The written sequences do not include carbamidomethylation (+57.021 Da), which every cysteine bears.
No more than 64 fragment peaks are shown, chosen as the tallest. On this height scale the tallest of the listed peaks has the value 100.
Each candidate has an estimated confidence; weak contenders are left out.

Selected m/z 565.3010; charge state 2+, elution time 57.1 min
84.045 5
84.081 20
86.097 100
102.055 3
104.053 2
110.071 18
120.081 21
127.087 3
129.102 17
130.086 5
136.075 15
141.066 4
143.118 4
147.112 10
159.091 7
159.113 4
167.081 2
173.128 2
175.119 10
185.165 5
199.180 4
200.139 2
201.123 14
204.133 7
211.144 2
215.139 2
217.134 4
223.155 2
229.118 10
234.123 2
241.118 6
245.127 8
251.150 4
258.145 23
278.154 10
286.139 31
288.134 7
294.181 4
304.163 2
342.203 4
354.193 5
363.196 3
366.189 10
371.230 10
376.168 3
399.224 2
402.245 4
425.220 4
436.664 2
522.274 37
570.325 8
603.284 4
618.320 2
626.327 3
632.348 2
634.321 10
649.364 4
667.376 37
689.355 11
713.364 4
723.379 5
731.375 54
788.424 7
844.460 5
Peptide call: DGLLPPVM(+15.99)SGK, probability 50%; DGILPPVM(+15.99)SGK, probability 50%
The sequence fits with Ile and with Leu.
Observed mass: 1128.587 Da
Peaks accounted for under the best match: {"immonium K-NH3": 84.081, "immonium L/I": 86.097, "immonium M": 104.053, "y1-H2O": 129.102, "y1-NH3": 130.086, "y1": 147.112, "y2": 204.133, "int. LP": 211.144, "a3": 258.145, "b3": 286.139, "int. PPV": 294.181, "y7++": 366.189, "a4": 371.230, "b4": 399.224, "y6-CH4SO": 570.325, "y6": 634.321, "y7-CH4SO": 667.376, "y7-H2O": 713.364, "y7": 731.375, "y8": 844.460}

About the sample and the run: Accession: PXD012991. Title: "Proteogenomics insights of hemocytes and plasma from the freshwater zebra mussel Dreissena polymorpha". Sample species: Dreissena polymorpha. Proteins were cut into peptides with trypsin. Acquired on Q Exactive.